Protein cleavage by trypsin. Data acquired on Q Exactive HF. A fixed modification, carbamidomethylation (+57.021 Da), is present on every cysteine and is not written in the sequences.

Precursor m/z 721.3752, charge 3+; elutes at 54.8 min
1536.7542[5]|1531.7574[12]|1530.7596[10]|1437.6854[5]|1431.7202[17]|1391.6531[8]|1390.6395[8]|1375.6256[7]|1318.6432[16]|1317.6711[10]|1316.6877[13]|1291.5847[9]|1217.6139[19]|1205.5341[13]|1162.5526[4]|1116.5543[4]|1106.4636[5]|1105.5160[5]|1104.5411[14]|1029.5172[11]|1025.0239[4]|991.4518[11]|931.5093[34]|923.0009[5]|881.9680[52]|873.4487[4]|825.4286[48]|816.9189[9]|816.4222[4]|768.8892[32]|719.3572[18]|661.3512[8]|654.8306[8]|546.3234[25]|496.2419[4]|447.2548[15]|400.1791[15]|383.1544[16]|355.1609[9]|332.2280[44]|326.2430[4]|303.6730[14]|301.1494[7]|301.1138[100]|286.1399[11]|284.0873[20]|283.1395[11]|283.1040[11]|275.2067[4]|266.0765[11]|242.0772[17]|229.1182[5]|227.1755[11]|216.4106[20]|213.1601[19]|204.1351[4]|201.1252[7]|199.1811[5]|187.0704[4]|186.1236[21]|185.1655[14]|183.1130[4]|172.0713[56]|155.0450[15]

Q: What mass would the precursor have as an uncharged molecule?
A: The neutral mass is 2161.104 Da, from (m/z − 1.00728) × 3.

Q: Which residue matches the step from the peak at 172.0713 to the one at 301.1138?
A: The spacing comes out at 129.0425. That corresponds to glutamate (E), residue mass 129.0426.

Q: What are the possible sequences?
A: NGEVLLVENTRFEDVDGKK (confidence 99%)

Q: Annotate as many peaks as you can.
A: 155.0450 (b2-NH3), 172.0713 (b2), 185.1655 (int. VL-CO), 186.1236 (int. GK), 187.0704 (int. GE), 199.1811 (int. LL-CO), 213.1601 (int. VL), 227.1755 (int. LL), 229.1182 (int. EV), 275.2067 (y2), 283.1040 (b3-H2O), 284.0873 (b3-NH3), 286.1399 (int. GEV), 301.1138 (b3), 301.1494 (int. DGK), 326.2430 (int. VLL), 332.2280 (y3), 383.1544 (b4-NH3), 400.1791 (b4), 447.2548 (y4), 496.2419 (b5-NH3), 546.3234 (y5), 654.8306 (y11^2), 661.3512 (y6), 719.3572 (y12^2), 768.8892 (y13^2), 816.4222 (y14-H2O^2), 816.9189 (y14-NH3^2), 825.4286 (y14^2), 873.4487 (y15-NH3^2), 881.9680 (y15^2), 931.5093 (y16^2), 1437.6854 (y12), 1536.7542 (y13)